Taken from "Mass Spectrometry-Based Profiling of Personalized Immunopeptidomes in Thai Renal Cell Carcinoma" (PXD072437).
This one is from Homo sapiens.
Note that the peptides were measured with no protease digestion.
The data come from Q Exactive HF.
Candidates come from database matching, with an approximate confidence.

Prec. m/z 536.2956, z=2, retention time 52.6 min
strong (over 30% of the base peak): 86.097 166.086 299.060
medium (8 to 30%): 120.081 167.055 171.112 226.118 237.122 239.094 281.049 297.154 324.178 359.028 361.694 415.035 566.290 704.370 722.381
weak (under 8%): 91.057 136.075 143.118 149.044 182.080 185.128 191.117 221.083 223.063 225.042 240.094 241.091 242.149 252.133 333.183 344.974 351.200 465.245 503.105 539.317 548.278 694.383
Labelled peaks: 166.09 [y1] | 237.12 [y2] | 226.12 [b2] | 297.15 [b3] | 465.25 [b5] | 566.29 [b6] | 722.38 [b8] | 548.28 [b6-18] | 704.37 [b8-18] | 694.38 [a8] | 143.12 [internal GL-28] | 171.11 [internal GL] | 185.13 [internal LA] | 242.15 [internal GLA] | 539.32 [internal PATVGL] | 86.10 [immonium L/I] | 120.08 [immonium F]
Plausible peptides:
1) PQAPATVGLAF (confidence 99%)
Elemental formula: C50H78N12O14; Calculated monoisotopic mass: 1070.5760 Da; Matched intensity: 54%; Cleavages seen: 7 of 10; Organism: Homo sapiens